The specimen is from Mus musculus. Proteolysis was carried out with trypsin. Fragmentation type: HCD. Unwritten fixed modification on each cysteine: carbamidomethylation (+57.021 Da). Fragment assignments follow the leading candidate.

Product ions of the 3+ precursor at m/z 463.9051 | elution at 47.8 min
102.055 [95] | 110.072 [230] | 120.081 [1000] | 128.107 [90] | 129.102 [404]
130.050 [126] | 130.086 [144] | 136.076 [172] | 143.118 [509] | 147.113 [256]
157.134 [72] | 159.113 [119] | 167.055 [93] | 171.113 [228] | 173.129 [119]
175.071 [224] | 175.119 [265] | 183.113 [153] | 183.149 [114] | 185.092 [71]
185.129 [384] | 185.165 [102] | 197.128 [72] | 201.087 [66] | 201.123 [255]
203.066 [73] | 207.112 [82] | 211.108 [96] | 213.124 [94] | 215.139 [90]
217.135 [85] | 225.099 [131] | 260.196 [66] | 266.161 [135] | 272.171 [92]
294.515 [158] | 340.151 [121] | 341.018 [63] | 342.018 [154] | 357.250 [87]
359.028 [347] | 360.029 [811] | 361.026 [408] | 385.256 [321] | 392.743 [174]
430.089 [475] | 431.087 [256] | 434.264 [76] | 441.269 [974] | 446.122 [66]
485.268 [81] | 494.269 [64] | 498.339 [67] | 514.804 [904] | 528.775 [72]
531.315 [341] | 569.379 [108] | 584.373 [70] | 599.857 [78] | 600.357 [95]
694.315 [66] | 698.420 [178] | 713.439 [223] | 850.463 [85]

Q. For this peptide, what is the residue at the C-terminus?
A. Lysine, i.e. K.

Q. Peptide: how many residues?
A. 13 residues in total.

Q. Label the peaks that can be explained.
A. y(1)+ +K at 147.113; y(2)+ +L at 260.196; y(4)+ +SS at 434.264; y(5)+ +P at 531.315; y(5)++ at 266.161; y(8)+ +TAF at 850.463; y(9)++ +H at 494.269; b(2)+ +DS at 203.066; y(1)-H2O+ at 129.102; y(1)-NH3+ at 130.086; y(9)-H2O++ at 485.268; y(10)-H2O++ at 528.775; b(7)-H2O+ at 694.315; a(2)+ at 175.071; Imm-H at 110.072; Imm-F at 120.081

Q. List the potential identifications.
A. DSLSHTAFPSSLK 99%

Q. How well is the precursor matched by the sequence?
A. The m/z should be 463.9051 in theory, so the error is -0.1 ppm.